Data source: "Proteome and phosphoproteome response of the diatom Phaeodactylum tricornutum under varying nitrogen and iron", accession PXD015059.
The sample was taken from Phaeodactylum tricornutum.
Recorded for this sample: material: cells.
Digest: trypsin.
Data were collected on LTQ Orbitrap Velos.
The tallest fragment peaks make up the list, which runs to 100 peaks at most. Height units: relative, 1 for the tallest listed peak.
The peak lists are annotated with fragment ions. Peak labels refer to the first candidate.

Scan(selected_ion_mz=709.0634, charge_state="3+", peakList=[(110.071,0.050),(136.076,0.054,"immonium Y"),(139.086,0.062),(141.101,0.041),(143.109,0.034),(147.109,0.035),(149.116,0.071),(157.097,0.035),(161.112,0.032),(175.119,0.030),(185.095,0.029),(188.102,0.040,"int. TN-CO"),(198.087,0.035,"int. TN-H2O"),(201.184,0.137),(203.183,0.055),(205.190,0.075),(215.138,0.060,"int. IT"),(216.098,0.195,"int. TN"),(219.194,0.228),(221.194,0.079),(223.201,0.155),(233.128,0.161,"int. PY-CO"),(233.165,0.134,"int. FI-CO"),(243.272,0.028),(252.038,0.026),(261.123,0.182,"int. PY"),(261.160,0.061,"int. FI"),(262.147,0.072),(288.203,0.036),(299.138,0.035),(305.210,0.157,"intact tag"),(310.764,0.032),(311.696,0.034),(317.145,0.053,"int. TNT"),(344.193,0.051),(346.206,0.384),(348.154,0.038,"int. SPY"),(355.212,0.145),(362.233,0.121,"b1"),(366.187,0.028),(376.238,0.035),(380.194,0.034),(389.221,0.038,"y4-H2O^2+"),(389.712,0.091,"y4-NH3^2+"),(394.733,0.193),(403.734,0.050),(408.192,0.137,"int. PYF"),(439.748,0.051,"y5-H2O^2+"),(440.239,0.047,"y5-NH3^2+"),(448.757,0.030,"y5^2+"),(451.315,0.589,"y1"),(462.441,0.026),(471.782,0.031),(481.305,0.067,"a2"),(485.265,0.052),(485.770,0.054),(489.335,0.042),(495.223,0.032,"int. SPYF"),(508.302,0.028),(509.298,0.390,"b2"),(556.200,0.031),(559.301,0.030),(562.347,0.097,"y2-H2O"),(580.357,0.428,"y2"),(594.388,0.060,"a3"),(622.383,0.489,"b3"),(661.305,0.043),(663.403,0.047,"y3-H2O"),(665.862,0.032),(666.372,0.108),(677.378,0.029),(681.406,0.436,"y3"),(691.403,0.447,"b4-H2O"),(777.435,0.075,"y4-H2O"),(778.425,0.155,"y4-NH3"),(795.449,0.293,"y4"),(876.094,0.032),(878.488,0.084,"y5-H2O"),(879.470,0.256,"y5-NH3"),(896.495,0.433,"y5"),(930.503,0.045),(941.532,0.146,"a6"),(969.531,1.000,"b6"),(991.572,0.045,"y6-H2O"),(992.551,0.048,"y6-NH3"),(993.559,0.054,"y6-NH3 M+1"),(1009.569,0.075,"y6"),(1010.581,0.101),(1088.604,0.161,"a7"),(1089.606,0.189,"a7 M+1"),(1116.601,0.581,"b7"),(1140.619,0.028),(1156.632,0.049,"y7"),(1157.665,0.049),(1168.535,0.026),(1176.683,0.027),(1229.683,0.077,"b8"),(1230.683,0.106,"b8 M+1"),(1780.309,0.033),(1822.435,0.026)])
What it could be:
* (+304.21)-GFISPYFITNTEK(+304.21)	very high
Modifications: an iTRAQ 8-plex tag on the N-terminus and an iTRAQ 8-plex tag on K13 | Monoisotopic mass: 2124.1717 Da | Precursor mass error: -1.5 ppm | Cleavages seen: 10 of 12 | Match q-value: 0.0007 | Protein: Chaperonin GroEL, chloroplastic (groEL, A0T0H6) | Taxon: Phaeodactylum tricornutum | Residues whose order the peaks leave open: S4-Y6